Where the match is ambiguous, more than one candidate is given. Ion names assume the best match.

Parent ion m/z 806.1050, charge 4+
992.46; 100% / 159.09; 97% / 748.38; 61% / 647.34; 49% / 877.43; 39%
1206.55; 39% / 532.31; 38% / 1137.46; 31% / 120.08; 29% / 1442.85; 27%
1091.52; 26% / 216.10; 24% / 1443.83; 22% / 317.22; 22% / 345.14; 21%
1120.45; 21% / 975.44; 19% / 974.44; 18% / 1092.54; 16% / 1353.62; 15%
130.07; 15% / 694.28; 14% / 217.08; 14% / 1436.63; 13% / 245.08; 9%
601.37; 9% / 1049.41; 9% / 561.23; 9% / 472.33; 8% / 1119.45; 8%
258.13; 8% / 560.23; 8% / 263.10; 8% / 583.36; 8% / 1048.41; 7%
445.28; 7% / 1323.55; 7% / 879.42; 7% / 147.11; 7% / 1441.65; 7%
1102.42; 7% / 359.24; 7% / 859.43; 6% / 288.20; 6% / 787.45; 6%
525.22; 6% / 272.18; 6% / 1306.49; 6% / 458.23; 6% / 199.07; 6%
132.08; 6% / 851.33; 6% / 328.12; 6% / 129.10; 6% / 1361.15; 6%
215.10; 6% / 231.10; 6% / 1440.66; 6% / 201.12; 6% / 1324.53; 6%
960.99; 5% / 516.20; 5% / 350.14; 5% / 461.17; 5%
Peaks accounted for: 120.08 -> imm. F; 129.10 -> y1-H2O; 147.11 -> y1; 159.09 -> imm. W; 199.07 -> internal ES-H2O; 201.12 -> internal IS; 215.10 -> internal DV; 216.10 -> internal SQ; 217.08 -> internal ES; 231.10 -> internal ET; 245.08 -> internal DE; 258.13 -> b2; 263.10 -> internal FD; 317.22 -> y3; 345.14 -> internal SQE; 350.14 -> internal SFD; 445.28 -> y5; 458.23 -> internal ISQE; 532.31 -> y6; 647.34 -> y7; 748.38 -> y8; 851.33 -> b7; 859.43 -> y9-H2O; 877.43 -> y9; 974.44 -> y10-H2O; 975.44 -> y10-NH3; 992.46 -> y10; 1048.41 -> b10-H2O; 1049.41 -> b10-NH3; 1091.52 -> y11; 1119.45 -> b11-H2O; 1120.45 -> b11-NH3; 1137.46 -> b11; 1206.55 -> y12; 1323.55 -> b12; 1353.62 -> y13; 1436.63 -> b13; 1440.66 -> y14
Ranked matches:
1. WAYNNSDGGTAWISQESFDVDETDSGAGLK picked at isotope +1, probability 0.80
2. WAYNNSDGGTAWISQ[+0.9840]ESFDVDETDSGAGLK, probability 0.05
The 1 Da shift has two readings: isotope or deamidation.
Protein's organism: Homo sapiens | Measured neutral mass: 3220.391 Da (M+1 peak)

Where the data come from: The sample was obtained from Homo sapiens. Enzyme: trypsin. The peptide ions were fragmented by HCD.